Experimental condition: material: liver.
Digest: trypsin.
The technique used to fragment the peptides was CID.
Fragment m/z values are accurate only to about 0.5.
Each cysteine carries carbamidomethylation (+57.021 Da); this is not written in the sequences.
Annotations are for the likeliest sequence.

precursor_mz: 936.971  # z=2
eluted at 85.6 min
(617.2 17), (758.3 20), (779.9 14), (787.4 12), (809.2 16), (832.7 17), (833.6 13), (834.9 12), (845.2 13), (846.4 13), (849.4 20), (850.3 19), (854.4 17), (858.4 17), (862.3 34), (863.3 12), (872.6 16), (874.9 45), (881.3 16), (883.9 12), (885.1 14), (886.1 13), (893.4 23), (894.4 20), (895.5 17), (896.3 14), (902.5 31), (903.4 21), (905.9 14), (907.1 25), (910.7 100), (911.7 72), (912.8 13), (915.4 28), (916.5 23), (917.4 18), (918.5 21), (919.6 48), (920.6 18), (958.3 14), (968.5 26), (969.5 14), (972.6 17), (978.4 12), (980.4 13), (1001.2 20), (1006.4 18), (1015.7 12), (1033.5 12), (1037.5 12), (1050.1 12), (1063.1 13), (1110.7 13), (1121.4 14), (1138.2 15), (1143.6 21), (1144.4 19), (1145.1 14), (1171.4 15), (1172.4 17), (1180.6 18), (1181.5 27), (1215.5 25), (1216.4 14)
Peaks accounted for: nothing assigned
Top hit: none found
Neutral mass: 1871.927 Da